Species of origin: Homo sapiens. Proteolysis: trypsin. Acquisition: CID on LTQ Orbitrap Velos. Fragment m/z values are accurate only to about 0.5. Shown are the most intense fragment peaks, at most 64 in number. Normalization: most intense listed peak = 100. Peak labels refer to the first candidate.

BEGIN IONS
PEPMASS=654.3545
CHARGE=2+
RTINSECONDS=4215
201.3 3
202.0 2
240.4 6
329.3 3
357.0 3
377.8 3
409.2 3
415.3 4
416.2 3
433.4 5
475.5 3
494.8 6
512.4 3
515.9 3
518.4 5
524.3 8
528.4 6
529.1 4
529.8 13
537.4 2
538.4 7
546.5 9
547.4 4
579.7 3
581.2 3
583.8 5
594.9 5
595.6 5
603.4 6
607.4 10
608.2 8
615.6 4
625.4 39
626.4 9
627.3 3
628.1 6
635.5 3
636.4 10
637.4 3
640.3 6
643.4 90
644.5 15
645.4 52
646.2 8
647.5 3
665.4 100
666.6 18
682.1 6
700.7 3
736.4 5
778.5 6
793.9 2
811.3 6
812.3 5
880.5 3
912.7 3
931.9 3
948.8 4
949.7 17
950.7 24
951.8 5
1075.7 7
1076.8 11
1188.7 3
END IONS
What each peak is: y6 = 665.4; y7 +I = 778.5; b4 = 415.3; b6 +DI = 643.4; b11 = 1188.7; b5-H2O = 512.4; b6-H2O = 625.4; p-H2O^2 = 645.4; b6-H2O M+1 = 626.4; b6 M+1 = 644.5; y6 M+1 = 666.6
Ranked matches:
#1 LTSLDIPATYLT, probability 99%
PTMs: none; Monoisotopic mass: 1306.7020 Da; Error: -5.8 ppm; Intensity explained: 53%; Protein: RecQ-like DNA helicase BLM (BLM, P54132); Position in protein: 727-738; Precursor neutral mass: 1306.694 Da